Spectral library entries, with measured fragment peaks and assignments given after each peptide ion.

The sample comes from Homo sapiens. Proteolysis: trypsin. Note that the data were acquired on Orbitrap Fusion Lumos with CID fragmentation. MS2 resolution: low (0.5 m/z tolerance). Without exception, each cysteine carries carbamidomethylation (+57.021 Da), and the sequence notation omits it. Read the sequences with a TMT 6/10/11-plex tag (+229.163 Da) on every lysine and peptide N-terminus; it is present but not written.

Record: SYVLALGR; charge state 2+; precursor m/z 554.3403
175.2|135 y1
215.2|102 y2-NH3
230.3|244
284.4|76
317.3|187 b1
328.2|118
359.3|219
360.3|123
376.3|186
377.3|66
399.3|66 y4-NH3
416.3|133 y4
452.4|97 a2
479.6|65
480.4|279 b2
489.5|101
496.3|99
497.3|77
521.6|248
522.4|999
529.5|693 y5
533.3|181
536.5|103
537.6|77
538.6|70
539.4|99
542.5|109
545.5|884 parent-H2O++
548.4|112
578.5|107
579.4|954 b3
586.8|67
610.1|106
619.2|155
626.5|68
627.7|85
628.6|393 y6
629.5|67 y6 isotope
656.8|112
657.7|109
666.8|131
682.5|71
686.6|67
691.7|107
692.5|639 b4
700.4|113
701.3|123
743.8|79
752.2|305
753.2|123
754.0|138
763.6|974 b5
791.6|412 y7
823.9|200
824.7|154
859.8|215
876.7|521 b6
878.6|353
933.6|418 b7
949.7|497
950.7|543
951.7|331
952.7|381
953.7|378
Est. probability: 99%

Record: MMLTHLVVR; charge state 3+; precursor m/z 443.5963
175.2|60 y1
223.2|20
239.1|20
251.2|31
257.2|14
274.3|74 y2
312.3|510 y5++
328.3|15
330.8|33
344.9|16
353.8|66
361.3|32 b1
362.9|97 y6++
373.3|635 y3
374.3|44 y3 isotope
386.3|49
391.4|44
399.4|66
400.4|98
408.4|225
413.4|340 b5-H2O++
422.3|585 b5++
423.0|126
427.4|13
429.0|115
431.7|37
434.7|18
437.7|301 parent-H2O+++
465.0|35
469.7|20
477.9|14
478.9|280 b6++
485.1|25
486.4|999 y4
487.4|95 y4 isotope
490.4|38
491.4|17
492.3|143 b2
508.4|30
514.4|14
528.5|120 b7++
539.4|13
562.4|40
577.7|50
578.5|15
585.1|64
586.1|29
587.1|41
588.1|17
605.4|279 b3
606.4|21
623.5|230 y5
624.6|54 y5 isotope
655.4|51
662.4|73
675.4|20
678.4|16
688.4|194 b4-H2O
689.4|28 b4-H2O isotope
705.6|17
706.5|573 b4
707.4|77 b4 isotope
724.5|53 y6
843.5|32 b5
Est. probability: 99%

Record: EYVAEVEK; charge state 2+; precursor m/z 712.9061
230.2|215
331.3|135 a1
345.2|134
359.3|257 b1
376.4|549 y1
459.3|94
494.3|87 a2
505.4|268 y2
522.3|446 b2
562.4|121
593.4|101 a3
594.4|200
604.5|416 y3
619.4|123
621.4|528 b3
622.4|337
633.6|102
634.5|92
635.2|60
659.5|73
662.9|76
663.7|64
672.0|70
677.0|96
679.5|84
681.3|538
682.8|69
685.8|69
686.6|152
690.0|78
690.9|61
691.7|900
692.3|999
693.2|63
695.1|157
696.4|391
698.1|151
699.0|71
700.8|90
704.1|771 parent-H2O++
716.5|75 y4-NH3
733.5|303 y4
793.5|89 a5
803.6|303
804.6|700 y5
821.6|491 b5
863.5|88
903.7|347 y6
920.6|289 b6
966.6|102
1021.5|86
1022.6|62
1049.6|460 b7
1066.7|448 y7
1067.6|150 y7 isotope
1080.6|146
1195.7|271
1249.7|75
1252.7|61
1266.8|566
1267.8|650
1268.8|273
1269.8|377
1270.8|385
Est. probability: 99%